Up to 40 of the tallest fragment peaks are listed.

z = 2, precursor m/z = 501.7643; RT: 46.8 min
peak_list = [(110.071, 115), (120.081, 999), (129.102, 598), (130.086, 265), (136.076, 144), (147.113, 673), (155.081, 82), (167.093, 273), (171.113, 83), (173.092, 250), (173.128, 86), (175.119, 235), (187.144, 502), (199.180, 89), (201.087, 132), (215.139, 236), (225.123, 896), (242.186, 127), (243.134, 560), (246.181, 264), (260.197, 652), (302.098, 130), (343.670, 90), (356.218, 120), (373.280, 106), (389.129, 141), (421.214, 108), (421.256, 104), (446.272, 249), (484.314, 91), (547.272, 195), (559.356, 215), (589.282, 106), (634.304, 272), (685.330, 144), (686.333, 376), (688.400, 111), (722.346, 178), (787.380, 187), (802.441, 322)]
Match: AENELSLAR 90%
Precursor mass error: -0.1 ppm | Share of listed intensity explained: 14% | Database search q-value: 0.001 | From protein: NADH dehydrogenase [ubiquinone] 1 alpha subcomplex subunit 5 (NDUFA5, P23935) | Taxon: Bos taurus | Observed mass: 1001.514 Da | Residues whose order the peaks leave open: A1-E2, S6-A8
Fragment matches: 173.092: a2, 175.119: y1, 201.087: b2, 446.272: y4, 559.356: y5, 688.400: y6, 802.441: y7

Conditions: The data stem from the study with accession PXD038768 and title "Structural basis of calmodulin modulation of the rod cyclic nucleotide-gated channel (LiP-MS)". The sample under study is from Bos taurus. Sample details: material: rod outer segment membranes. Enzyme: trypsin. The measurements used Orbitrap Exploris 480 as the mass spectrometer and HCD for fragmentation.